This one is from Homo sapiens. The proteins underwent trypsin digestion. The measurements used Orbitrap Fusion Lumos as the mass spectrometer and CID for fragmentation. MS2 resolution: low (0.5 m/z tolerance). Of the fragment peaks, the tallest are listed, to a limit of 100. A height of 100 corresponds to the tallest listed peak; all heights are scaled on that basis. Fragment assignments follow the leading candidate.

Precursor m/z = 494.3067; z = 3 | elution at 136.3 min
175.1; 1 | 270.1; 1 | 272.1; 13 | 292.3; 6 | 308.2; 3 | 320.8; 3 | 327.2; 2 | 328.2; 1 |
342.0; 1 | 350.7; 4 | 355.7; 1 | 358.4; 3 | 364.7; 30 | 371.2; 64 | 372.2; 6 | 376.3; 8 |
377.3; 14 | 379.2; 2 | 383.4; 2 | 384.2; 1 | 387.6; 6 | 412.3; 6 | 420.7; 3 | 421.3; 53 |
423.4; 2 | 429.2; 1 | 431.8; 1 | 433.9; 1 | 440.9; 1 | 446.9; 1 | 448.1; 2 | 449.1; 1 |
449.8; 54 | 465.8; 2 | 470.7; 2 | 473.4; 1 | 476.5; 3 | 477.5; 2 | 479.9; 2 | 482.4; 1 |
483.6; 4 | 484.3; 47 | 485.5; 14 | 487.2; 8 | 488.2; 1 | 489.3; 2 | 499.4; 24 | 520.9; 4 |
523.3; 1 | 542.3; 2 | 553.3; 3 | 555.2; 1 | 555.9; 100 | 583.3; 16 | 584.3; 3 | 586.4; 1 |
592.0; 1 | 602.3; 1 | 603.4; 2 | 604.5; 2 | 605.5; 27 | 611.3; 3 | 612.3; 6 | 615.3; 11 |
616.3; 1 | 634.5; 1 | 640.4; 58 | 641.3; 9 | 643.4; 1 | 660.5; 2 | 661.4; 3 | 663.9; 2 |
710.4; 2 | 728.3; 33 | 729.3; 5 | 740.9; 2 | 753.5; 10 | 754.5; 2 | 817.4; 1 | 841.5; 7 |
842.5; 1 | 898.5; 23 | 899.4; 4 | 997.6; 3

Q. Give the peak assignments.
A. 272.1 y2, 371.2 y3, 484.3 y4, 583.3 y5, 292.3 y5(2+), 640.4 y6, 320.8 y6(2+), 753.5 y7, 377.3 y7(2+), 615.3 b3, 728.3 b4, 364.7 b4(2+), 841.5 b5, 421.3 b5(2+), 898.5 b6, 449.8 b6(2+), 997.6 b7, 499.4 b7(2+), 555.9 b8(2+), 605.5 b9(2+), 553.3 y10-H2O(2+), 412.3 b5-H2O(2+), 372.2 y3 M+1, 485.5 y4 M+1, 584.3 y5 M+1, 616.3 b3 M+1, 641.3 y6 M+1, 729.3 b4 M+1, 754.5 y7 M+1, 842.5 b5 M+1, 899.4 b6 M+1

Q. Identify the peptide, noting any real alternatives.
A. [+229.1629]-QQEILGVLVPR
Confidence: 99%
Alternatives: none found

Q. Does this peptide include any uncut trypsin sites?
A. No site was missed.

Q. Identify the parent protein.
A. Telomere length regulation protein TEL2 homolog (TELO2, Q9Y4R8), residues 227 to 237.

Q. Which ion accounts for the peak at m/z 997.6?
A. At m/z 997.6 the ion is b7, which denotes the first 7 residues (QQEILGV), charge 1+.